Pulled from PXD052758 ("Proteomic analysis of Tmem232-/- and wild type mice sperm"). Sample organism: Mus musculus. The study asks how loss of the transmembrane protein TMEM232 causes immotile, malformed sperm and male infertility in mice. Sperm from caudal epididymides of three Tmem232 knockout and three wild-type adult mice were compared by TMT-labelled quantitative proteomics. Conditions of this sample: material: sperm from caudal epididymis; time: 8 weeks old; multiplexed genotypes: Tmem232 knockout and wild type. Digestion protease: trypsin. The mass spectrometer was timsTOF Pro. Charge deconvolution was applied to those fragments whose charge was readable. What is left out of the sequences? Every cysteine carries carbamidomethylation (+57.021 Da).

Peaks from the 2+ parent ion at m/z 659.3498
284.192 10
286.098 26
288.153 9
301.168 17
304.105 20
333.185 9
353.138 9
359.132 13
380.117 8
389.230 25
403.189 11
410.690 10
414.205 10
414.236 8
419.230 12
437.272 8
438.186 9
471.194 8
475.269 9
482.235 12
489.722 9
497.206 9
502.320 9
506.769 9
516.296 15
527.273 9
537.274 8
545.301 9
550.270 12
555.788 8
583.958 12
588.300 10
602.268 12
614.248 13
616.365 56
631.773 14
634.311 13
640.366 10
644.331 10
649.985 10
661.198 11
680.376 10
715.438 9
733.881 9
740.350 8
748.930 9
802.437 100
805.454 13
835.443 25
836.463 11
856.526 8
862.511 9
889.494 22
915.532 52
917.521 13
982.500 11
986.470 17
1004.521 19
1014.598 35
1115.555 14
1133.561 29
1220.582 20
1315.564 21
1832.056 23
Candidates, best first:
1. SSEVLWNLLEK | 99%
Modifications: none; Intensity explained: 29%; Bonds covered: 5 of 10; Source protein: Cilia- and flagella-associated protein 69 (Cfap69, Q8BH53); Protein positions: 261-271; Protein's organism: Mus musculus
Fragment assignments: 286.10 (b3-18) | 403.19 (b4) | 502.32 (y4) | 616.37 (y5) | 802.44 (y6) | 915.53 (y7) | 1014.60 (y8)